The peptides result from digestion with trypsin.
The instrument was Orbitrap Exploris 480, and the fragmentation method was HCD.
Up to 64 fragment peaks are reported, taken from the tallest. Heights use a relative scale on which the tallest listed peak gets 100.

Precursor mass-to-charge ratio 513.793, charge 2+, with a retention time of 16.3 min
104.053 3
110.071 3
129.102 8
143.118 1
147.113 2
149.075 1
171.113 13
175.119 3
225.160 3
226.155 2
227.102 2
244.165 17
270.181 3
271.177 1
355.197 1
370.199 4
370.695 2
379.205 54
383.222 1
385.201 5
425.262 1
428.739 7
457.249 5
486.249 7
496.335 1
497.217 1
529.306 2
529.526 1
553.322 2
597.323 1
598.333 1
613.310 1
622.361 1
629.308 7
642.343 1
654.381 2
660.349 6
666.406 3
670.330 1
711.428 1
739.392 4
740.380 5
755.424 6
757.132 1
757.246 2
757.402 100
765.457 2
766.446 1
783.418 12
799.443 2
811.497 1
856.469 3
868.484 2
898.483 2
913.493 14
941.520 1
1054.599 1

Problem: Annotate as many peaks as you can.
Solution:
- y_1+, 147.113
- y_2+, 244.165
- y_4+, 529.306
- y_5+, 660.349
- y_6+, 757.402
- y_6++, 379.205
- y_7+, 856.469
- y_7++, 428.739
- y_8+, 913.493
- y_8++, 457.249
- b_2+, 171.113
- b_3+, 270.181
- b_6+, 654.381
- b_7+, 783.418
- y_1-H2O+, 129.102
- y_2-H2O+, 226.155
- y_3-H2O+, 355.197
- y_5-H2O+, 642.343
- y_6-H2O+, 739.392
- y_6-NH3+, 740.380
- y_6-H2O++, 370.199
- y_6-NH3++, 370.695
- a_2+, 143.118
- a_7+, 755.424
- int(EP), 227.102
- int(PMR), 385.201
- imm M, 104.053

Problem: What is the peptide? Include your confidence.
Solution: LGVPMREPK (near certain)

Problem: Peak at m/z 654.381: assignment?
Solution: Ion b_6+ is the peak at m/z 654.381: the first 6 residues (LGVPMR), charge 1+.